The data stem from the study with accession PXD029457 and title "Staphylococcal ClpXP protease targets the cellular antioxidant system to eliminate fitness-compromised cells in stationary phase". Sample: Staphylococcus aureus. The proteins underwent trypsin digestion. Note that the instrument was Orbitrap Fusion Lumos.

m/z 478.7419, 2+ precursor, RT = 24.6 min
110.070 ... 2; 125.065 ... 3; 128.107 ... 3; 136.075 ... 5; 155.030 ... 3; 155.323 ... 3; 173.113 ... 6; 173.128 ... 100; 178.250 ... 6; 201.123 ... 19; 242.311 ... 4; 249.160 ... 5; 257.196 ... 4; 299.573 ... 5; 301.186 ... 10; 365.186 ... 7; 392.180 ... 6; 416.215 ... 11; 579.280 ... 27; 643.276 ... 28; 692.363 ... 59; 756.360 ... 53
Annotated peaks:
y3	365.19
y5	643.28
y6	756.36
b2	201.12
y3-CH4SO	301.19
y4-CH4SO	416.22
y5-CH4SO	579.28
y6-CH4SO	692.36
a2	173.13
int(LYD)	392.18
imm Y	136.08
Peptide candidates:
1. SILYDM(ox)AK (60%)